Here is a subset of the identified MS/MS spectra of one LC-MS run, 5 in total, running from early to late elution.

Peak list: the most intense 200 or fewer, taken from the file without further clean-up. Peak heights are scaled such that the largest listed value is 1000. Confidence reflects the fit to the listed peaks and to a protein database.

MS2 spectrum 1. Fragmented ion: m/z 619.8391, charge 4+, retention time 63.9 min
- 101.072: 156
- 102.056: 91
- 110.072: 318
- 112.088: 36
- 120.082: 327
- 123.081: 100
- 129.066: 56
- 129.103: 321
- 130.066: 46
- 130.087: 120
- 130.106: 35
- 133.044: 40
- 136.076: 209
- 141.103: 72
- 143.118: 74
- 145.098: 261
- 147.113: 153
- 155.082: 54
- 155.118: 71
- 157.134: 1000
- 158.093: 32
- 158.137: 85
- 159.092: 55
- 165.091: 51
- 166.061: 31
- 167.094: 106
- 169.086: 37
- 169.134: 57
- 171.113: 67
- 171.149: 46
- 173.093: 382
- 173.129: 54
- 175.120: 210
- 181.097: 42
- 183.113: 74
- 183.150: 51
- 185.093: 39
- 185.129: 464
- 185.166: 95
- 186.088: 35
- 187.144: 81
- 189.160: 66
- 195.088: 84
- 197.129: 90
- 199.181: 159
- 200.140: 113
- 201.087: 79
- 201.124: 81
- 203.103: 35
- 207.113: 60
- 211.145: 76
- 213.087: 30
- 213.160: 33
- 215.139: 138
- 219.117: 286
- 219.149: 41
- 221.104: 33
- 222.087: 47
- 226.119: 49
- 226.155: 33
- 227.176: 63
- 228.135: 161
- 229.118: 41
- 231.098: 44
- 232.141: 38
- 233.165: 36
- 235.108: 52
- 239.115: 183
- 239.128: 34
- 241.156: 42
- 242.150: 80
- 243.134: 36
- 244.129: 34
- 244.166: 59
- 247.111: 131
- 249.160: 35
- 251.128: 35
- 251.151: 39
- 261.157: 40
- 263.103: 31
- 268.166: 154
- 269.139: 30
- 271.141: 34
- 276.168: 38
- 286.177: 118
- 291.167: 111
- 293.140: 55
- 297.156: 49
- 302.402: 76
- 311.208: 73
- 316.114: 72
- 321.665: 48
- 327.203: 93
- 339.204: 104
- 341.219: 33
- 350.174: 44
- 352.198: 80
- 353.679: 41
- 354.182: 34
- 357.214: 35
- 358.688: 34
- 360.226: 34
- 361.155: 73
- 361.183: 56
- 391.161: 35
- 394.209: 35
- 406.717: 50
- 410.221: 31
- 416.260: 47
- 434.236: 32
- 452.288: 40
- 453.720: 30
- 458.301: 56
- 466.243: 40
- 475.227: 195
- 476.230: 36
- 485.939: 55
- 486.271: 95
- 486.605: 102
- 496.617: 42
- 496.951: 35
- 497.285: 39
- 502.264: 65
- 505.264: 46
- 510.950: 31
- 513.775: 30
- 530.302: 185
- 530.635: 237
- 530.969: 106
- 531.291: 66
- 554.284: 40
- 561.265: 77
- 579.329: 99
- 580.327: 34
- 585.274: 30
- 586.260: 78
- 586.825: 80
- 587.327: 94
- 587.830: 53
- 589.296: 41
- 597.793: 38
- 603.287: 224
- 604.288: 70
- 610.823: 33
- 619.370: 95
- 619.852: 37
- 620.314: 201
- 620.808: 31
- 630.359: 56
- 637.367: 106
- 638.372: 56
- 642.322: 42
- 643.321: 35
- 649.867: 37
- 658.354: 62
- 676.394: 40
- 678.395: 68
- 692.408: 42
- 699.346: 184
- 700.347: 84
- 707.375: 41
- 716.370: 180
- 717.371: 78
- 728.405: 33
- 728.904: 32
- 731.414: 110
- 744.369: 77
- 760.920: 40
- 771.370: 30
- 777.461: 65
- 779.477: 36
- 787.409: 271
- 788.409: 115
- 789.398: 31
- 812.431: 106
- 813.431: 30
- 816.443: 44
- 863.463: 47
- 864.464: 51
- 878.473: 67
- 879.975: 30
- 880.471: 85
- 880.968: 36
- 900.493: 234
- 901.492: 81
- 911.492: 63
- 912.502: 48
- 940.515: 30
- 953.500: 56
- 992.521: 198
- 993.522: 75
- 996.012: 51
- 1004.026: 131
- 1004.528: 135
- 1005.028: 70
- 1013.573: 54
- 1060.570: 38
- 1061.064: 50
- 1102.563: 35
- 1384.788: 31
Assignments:
m/z 175.12: y1+
m/z 361.18: y3+
m/z 181.10: y3++
m/z 475.23: y4+
m/z 603.29: y5+
m/z 716.37: y6+
m/z 358.69: y6++
m/z 787.41: y7+
m/z 394.21: y7++
m/z 900.49: y8+
m/z 1013.57: y9+
m/z 760.92: y12++
m/z 953.50: y15++
m/z 1004.03: y16++
m/z 1060.57: y17++
m/z 707.38: y17+++
m/z 185.13: b2+
m/z 286.18: b3+
m/z 357.21: b4+
m/z 158.09: y1-NH3+
m/z 585.27: y5-H2O+
m/z 586.26: y5-NH3+
m/z 293.14: y5-H2O++
m/z 699.35: y6-NH3+
m/z 350.17: y6-NH3++
m/z 816.44: y13-NH3++
m/z 879.98: y14-H2O++
m/z 880.47: y14-NH3++
m/z 268.17: b3-H2O+
m/z 339.20: b4-H2O+
m/z 452.29: b5-H2O+
m/z 157.13: a2+
m/z 101.07: immonium Q
m/z 102.06: immonium E
m/z 110.07: immonium H
m/z 112.09: immonium R-NH3
m/z 158.14: a2+ iso1
m/z 476.23: y4+ iso1
m/z 604.29: y5+ iso1
m/z 700.35: y6-NH3+ iso1
m/z 717.37: y6+ iso1
m/z 788.41: y7+ iso1
m/z 880.97: y14-NH3++ iso1
m/z 901.49: y8+ iso1
m/z 1004.53: y16++ iso1
m/z 1005.03: y16++ iso2
m/z 1061.06: y17++ iso1
Shortlist:
- ALTALTEQQHQK[GG]IIALQNGER (prob. 99%)

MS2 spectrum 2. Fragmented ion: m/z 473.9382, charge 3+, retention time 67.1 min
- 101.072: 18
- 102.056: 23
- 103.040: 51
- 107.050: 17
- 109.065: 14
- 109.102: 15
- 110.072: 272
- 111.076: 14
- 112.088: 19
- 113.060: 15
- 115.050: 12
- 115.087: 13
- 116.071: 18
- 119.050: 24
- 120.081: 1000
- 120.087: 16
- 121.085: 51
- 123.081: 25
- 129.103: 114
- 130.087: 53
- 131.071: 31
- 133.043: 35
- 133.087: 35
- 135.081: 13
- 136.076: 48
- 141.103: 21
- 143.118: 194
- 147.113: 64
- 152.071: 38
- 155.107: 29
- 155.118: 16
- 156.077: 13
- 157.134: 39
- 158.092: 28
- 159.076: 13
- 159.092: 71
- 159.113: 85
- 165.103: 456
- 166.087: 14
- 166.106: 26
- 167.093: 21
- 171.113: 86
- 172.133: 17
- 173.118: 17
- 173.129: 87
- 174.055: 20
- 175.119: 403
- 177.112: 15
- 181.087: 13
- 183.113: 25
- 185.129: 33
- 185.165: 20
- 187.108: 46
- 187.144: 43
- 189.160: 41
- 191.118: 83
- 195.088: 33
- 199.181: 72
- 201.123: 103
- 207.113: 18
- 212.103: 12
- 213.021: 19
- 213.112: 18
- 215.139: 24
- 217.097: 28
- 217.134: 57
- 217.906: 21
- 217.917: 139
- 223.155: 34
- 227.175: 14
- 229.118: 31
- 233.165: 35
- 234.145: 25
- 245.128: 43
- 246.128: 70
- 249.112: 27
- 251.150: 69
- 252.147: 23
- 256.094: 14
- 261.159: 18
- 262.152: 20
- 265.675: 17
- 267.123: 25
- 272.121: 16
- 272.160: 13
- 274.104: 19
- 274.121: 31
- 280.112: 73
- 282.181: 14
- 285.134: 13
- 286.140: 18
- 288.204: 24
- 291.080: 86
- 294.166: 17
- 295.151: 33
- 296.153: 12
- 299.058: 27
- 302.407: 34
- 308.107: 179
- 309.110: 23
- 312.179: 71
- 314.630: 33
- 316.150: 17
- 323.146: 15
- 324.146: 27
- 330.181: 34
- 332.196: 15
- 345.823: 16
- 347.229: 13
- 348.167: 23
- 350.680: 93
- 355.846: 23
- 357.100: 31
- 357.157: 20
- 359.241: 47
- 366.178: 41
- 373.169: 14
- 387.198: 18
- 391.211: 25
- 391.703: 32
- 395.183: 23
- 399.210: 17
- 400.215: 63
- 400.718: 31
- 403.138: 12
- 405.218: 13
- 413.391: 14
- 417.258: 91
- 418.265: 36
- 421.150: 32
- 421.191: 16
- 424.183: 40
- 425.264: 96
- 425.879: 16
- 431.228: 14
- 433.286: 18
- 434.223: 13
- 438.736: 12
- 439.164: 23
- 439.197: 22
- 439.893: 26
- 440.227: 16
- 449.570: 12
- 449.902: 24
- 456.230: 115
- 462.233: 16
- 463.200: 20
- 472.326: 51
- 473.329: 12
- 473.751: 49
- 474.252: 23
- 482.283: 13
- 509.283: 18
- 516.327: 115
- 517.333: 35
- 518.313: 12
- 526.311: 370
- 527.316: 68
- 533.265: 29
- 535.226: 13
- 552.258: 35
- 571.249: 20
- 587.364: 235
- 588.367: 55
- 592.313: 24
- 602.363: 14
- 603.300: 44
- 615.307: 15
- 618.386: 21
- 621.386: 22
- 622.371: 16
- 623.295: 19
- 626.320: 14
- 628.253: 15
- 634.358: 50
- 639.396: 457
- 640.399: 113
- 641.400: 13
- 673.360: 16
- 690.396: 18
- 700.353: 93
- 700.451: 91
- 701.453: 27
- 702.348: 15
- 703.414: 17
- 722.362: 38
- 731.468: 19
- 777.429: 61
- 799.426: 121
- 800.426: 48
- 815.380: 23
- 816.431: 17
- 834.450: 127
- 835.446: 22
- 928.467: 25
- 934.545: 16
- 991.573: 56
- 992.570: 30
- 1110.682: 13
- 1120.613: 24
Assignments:
m/z 175.12: y1+
m/z 417.26: y2+
m/z 516.33: y3+
m/z 587.36: y4+
m/z 700.45: y5+
m/z 934.55: y7+
m/z 991.57: y8+
m/z 1120.61: y9+
m/z 201.12: b2+
m/z 158.09: y1-NH3+
m/z 183.11: b2-H2O+
m/z 282.18: b3-H2O+
m/z 702.35: b7-H2O+
m/z 173.13: a2+
m/z 256.09: int EGS-H2O
m/z 274.10: int EGS
m/z 286.14: int VEG
m/z 316.15: int SVE
m/z 332.20: int FLA
m/z 102.06: immonium E
m/z 112.09: immonium R-NH3
m/z 120.08: immonium F
m/z 121.09: immonium F iso1
m/z 418.27: y2+ iso1
m/z 517.33: y3+ iso1
m/z 588.37: y4+ iso1
m/z 701.45: y5+ iso1
m/z 992.57: y8+ iso1
Shortlist:
- ISVEGSFLAVK[GG]R (prob. 99%)
Likely interfering peptide: VAWHIDPFGHSR/3 at m/z 474.57, with b2+ 171.11, y2+ 262.15, y3+ 399.21, y4+ 456.23, y5+ 603.30, y6+ 700.35, b6+ 722.36, y7+ 815.38, y8+ 928.47

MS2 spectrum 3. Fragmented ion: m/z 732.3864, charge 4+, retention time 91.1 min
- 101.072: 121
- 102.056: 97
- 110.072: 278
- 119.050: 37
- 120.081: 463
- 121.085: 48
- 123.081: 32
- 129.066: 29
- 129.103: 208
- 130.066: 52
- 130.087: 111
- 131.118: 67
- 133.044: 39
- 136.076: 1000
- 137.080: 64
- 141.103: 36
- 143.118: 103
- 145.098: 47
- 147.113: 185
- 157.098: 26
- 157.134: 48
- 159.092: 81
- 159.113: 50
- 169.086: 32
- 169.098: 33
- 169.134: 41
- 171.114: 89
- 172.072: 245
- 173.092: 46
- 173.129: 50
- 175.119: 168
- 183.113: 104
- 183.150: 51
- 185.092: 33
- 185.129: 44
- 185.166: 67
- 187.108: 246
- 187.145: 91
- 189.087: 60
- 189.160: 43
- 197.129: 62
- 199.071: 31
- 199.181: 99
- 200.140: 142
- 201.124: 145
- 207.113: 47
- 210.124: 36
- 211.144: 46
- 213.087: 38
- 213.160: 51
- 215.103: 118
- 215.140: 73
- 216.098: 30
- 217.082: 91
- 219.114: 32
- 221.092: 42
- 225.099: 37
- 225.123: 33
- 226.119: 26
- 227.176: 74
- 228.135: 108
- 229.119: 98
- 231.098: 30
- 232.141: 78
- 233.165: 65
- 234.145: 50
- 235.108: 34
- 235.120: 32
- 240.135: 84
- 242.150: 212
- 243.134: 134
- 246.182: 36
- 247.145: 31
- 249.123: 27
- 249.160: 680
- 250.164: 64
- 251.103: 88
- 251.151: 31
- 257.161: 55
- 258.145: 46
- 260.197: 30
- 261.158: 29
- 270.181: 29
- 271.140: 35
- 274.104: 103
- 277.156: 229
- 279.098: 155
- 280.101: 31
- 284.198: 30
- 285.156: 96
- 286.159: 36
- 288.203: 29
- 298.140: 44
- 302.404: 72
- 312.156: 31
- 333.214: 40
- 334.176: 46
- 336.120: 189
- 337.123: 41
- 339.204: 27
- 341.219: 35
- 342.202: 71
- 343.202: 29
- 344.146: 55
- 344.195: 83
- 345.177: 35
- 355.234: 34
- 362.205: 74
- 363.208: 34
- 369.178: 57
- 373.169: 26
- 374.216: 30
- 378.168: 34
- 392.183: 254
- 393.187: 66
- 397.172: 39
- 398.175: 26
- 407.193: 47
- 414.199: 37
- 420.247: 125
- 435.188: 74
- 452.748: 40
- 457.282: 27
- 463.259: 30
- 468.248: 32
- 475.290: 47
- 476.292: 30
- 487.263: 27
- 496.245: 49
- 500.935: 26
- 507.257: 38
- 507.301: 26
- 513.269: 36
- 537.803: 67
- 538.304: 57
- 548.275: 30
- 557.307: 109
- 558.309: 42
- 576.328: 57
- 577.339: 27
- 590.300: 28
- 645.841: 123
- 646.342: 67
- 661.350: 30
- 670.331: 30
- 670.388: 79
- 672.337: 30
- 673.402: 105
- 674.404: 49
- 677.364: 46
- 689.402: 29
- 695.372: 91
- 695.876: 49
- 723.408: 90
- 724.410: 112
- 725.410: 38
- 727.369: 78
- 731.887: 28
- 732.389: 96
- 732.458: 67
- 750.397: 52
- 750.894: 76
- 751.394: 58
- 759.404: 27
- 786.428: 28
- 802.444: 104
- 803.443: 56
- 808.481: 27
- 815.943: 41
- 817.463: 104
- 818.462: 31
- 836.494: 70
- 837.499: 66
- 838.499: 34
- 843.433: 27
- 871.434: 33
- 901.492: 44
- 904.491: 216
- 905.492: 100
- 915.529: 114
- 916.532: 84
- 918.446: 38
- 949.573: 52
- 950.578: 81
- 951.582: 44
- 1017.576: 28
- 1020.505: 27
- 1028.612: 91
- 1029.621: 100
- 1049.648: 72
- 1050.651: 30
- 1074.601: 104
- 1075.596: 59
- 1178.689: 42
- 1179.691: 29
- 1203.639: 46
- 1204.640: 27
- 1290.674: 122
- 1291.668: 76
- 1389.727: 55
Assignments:
m/z 147.11: y1+
m/z 246.18: y2+
m/z 333.21: y3+
m/z 420.25: y4+
m/z 557.31: y5+
m/z 670.39: y6+
m/z 817.46: y7+
m/z 904.49: y8+
m/z 452.75: y8++
m/z 1017.58: y9+
m/z 1074.60: y10+
m/z 537.80: y10++
m/z 1203.64: y11+
m/z 1290.67: y12+
m/z 645.84: y12++
m/z 695.37: y13++
m/z 759.40: y14++
m/z 815.94: y15++
m/z 277.16: b2+
m/z 392.18: b3+
m/z 129.10: y1-H2O+
m/z 130.09: y1-NH3+
m/z 750.40: y14-H2O++
m/z 750.89: y14-NH3++
m/z 249.16: a2+
m/z 732.39: prec++++
m/z 143.12: int GL-CO
m/z 159.11: int VS-CO
m/z 169.10: int VS-H2O
m/z 171.11: int GL
m/z 173.13: int LS-CO
m/z 183.11: int LS-H2O
m/z 187.11: int VS
m/z 189.09: int SE-CO
m/z 199.07: int SE-H2O
m/z 199.18: int LL-CO
m/z 200.14: int QV-CO
m/z 201.12: int LS
m/z 207.11: int SF-CO
m/z 213.09: int ET-H2O
m/z 215.10: int DV
m/z 217.08: int SE
m/z 221.09: int YG
m/z 225.10: int HS
m/z 227.18: int LL
m/z 228.14: int QV
m/z 229.12: int VE
m/z 231.10: int ET
m/z 233.17: int FL-CO
m/z 235.11: int SF
m/z 240.14: int GLS-H2O
m/z 242.15: int LQ
m/z 251.10: int YD-CO
m/z 251.15: int LH
m/z 258.15: int GLS
m/z 261.16: int FL
m/z 274.10: int SEG
m/z 279.10: int YD
m/z 284.20: int GLL
m/z 334.18: int YGL
m/z 341.22: int LQV
m/z 344.15: int DVE
m/z 344.20: int TK[GG]
m/z 355.23: int LLQ
m/z 378.17: int YDV
m/z 507.26: int TK[GG]Y
m/z 101.07: immonium Q
m/z 102.06: immonium E
m/z 110.07: immonium H
m/z 120.08: immonium F
m/z 136.08: immonium Y
m/z 121.09: immonium F iso1
m/z 137.08: immonium Y iso1
m/z 250.16: a2+ iso1
m/z 280.10: int YD iso1
m/z 393.19: b3+ iso1
m/z 538.30: y10++ iso1
m/z 558.31: y5+ iso1
m/z 646.34: y12++ iso1
m/z 695.88: y13++ iso1
m/z 751.39: y14-NH3++ iso1
m/z 818.46: y7+ iso1
m/z 905.49: y8+ iso1
m/z 1075.60: y10+ iso1
m/z 1204.64: y11+ iso1
m/z 1291.67: y12+ iso1
Shortlist:
- LYDVETK[GG]YGLLQVSEGLSFLHSSVK (prob. 99%)

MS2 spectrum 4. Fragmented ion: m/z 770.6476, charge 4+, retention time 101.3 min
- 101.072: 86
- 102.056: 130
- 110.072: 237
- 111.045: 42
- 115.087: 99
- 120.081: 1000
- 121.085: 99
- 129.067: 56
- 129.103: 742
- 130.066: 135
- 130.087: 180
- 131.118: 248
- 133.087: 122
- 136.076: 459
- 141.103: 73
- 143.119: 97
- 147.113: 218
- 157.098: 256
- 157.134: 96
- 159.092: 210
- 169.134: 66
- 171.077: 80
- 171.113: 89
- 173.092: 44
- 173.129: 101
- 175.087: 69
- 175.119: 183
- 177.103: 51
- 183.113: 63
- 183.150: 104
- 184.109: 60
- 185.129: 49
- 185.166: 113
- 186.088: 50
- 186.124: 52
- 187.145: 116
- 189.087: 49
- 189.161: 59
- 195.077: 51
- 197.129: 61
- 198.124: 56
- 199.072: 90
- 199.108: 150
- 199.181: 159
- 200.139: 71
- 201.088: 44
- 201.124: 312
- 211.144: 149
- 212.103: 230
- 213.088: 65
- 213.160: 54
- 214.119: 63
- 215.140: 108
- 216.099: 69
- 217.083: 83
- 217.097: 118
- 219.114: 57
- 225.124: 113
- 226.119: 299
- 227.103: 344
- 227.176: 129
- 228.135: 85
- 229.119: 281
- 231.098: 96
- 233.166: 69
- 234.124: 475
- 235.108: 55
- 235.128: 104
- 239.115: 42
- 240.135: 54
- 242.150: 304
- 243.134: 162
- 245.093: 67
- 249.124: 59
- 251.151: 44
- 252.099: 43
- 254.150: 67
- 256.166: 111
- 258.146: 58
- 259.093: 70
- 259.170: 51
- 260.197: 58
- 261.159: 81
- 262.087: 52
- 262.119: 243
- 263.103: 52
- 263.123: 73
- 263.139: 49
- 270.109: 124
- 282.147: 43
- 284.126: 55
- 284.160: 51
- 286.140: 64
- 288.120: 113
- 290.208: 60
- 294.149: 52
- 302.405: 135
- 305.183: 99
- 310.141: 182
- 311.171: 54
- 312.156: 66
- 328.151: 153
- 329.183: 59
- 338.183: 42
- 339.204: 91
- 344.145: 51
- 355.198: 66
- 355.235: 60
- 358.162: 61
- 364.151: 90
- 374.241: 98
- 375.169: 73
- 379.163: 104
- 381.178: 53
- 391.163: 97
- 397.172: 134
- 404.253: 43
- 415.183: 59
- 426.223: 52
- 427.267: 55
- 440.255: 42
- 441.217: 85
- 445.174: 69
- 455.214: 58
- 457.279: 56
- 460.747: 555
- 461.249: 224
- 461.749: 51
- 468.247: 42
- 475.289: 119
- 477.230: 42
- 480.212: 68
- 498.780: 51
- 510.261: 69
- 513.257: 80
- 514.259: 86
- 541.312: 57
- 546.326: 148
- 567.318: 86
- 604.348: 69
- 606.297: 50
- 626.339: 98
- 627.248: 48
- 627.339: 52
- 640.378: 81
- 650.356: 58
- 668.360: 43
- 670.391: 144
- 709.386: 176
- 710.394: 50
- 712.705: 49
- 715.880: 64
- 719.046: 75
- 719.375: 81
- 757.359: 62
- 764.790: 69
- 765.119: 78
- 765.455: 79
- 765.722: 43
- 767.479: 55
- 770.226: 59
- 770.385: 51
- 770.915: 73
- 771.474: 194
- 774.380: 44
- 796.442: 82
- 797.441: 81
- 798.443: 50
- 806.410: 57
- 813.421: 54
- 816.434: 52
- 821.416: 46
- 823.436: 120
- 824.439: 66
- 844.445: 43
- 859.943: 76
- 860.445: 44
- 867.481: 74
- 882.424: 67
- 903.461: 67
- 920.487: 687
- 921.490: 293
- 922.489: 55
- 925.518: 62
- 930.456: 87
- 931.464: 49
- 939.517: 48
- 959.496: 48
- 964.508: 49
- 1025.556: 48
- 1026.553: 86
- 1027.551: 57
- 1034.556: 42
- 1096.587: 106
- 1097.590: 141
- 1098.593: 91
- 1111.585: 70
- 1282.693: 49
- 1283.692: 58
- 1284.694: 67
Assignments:
m/z 147.11: y1+
m/z 260.20: y2+
m/z 374.24: y3+
m/z 475.29: y4+
m/z 546.33: y5+
m/z 709.39: y6+
m/z 355.20: y6++
m/z 823.44: y7+
m/z 920.49: y8+
m/z 460.75: y8++
m/z 157.10: b2+
m/z 256.17: b3+
m/z 813.42: b7+
m/z 130.09: y1-NH3+
m/z 457.28: y4-H2O+
m/z 806.41: y7-NH3+
m/z 903.46: y8-NH3+
m/z 129.10: a2+
m/z 310.14: int PET-H2O
m/z 311.17: int TNL-H2O
m/z 328.15: int PET
m/z 329.18: int TNL
m/z 358.16: int VEE
m/z 364.15: int SEF
m/z 375.17: int PNY
m/z 415.18: int PETS
m/z 445.17: int EEW
m/z 604.35: int FK[GG]TL
m/z 102.06: immonium E
m/z 120.08: immonium F
m/z 136.08: immonium Y
m/z 159.09: immonium W
m/z 121.09: immonium F iso1
m/z 461.25: y8++ iso1
m/z 461.75: y8++ iso2
m/z 710.39: y6+ iso1
m/z 824.44: y7+ iso1
m/z 921.49: y8+ iso1
m/z 922.49: y8+ iso2
Shortlist:
- GVVEEWLSEFK[GG]TLPETSLPNYATNLK (prob. 90%)

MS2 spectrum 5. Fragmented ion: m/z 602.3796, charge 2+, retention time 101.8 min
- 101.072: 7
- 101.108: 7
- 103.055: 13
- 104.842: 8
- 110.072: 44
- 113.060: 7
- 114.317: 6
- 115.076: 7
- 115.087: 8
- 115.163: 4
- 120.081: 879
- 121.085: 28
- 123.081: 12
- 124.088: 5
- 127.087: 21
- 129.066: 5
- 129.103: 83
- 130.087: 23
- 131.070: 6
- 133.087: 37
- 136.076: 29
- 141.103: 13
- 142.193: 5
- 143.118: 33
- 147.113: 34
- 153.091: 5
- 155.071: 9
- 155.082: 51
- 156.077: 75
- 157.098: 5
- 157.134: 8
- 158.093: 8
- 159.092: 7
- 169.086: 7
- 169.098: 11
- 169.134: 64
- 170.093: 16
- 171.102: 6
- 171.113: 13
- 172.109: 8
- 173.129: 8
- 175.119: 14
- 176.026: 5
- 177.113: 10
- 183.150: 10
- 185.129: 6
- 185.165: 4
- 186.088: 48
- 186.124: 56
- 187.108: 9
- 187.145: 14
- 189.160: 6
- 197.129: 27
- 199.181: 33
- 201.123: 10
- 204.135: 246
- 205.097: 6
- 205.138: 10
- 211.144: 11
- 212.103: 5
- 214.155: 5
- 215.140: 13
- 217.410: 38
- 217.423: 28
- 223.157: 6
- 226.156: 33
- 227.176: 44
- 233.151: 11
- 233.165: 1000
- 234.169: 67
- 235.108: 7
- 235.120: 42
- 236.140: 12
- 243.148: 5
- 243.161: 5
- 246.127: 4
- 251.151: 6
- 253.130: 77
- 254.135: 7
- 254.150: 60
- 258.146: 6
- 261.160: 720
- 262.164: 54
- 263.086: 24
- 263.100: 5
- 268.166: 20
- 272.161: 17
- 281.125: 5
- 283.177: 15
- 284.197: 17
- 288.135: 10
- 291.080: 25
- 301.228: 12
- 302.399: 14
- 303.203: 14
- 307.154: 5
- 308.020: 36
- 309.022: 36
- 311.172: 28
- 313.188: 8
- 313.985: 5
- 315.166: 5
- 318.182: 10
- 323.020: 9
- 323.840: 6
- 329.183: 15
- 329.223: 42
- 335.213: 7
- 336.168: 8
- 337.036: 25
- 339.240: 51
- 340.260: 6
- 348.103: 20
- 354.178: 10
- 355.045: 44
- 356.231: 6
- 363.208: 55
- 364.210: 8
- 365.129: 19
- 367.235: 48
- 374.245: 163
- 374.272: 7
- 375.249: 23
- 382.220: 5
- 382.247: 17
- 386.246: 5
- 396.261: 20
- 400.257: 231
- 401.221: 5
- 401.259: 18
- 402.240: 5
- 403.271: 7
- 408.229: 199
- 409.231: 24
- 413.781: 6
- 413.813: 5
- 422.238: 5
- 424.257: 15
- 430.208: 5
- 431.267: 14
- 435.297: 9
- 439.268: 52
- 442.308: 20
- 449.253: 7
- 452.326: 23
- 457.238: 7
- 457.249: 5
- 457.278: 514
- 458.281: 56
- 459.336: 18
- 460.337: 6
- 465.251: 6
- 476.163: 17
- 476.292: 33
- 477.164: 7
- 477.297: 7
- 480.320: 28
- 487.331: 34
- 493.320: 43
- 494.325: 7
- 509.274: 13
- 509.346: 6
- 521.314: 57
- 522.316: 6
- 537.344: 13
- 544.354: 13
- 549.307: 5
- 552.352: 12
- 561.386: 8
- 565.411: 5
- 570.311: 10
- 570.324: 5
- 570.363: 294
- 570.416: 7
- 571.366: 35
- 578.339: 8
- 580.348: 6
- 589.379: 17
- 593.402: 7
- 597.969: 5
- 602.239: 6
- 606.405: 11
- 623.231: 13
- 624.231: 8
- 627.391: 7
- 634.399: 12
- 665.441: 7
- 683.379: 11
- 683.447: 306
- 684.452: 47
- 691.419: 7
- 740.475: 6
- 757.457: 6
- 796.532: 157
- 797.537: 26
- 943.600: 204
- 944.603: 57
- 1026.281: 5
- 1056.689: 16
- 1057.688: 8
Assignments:
m/z 147.11: y1+
m/z 204.14: y2+
m/z 303.20: y3+
m/z 400.26: y4+
m/z 457.28: y5+
m/z 570.36: y6+
m/z 683.45: y7+
m/z 796.53: y8+
m/z 943.60: y9+
m/z 1056.69: y10+
m/z 261.16: b2+
m/z 408.23: b3+
m/z 521.31: b4+
m/z 634.40: b5+
m/z 129.10: y1-H2O+
m/z 130.09: y1-NH3+
m/z 186.12: y2-H2O+
m/z 187.11: y2-NH3+
m/z 382.25: y4-H2O+
m/z 243.15: b2-H2O+
m/z 233.17: a2+
m/z 493.32: a4+
m/z 606.41: a5+
m/z 127.09: int GP-CO
m/z 143.12: int LG-CO
m/z 155.08: int GP
m/z 157.10: int VG
m/z 169.13: int PV-CO
m/z 171.11: int LG
m/z 197.13: int PV
m/z 199.18: int IL-CO
m/z 227.18: int IL
m/z 254.15: int GPV
m/z 268.17: int LGP
m/z 284.20: int LLG
m/z 311.17: int GPVG
m/z 340.26: int ILL
m/z 367.24: int LGPV
m/z 374.25: int LFI
m/z 487.33: int LFIL
m/z 101.11: immonium K
m/z 120.08: immonium F
m/z 121.09: immonium F iso1
m/z 205.14: y2+ iso1
m/z 234.17: a2+ iso1
m/z 262.16: b2+ iso1
m/z 375.25: int LFI iso1
m/z 401.26: y4+ iso1
m/z 409.23: b3+ iso1
m/z 458.28: y5+ iso1
m/z 494.33: a4+ iso1
m/z 522.32: b4+ iso1
m/z 571.37: y6+ iso1
m/z 684.45: y7+ iso1
m/z 797.54: y8+ iso1
m/z 944.60: y9+ iso1
m/z 1057.69: y10+ iso1
Shortlist:
- FLFILLGPVGK (prob. 99%)

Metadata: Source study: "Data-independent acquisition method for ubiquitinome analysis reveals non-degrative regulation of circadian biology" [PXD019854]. The analysed material came from Homo sapiens. The study develops a data-independent acquisition workflow for antibody-enriched diGly (ubiquitin remnant) peptides and applies it to TNF signaling and the circadian ubiquitinome in human cell lines. Recorded for this sample: strain: U2OS; material: cells; treatment: MG132 (proteasome inhibitor); dose: 10 µM; time: 4 h; medium: DMEM with 10% fetal bovine serum; extract: diGly (K-ε-GG) antibody enrichment; fraction: pool P1. Peptides were generated by digestion with trypsin. Spectra were acquired by HCD fragmentation; the instrument was Q Exactive.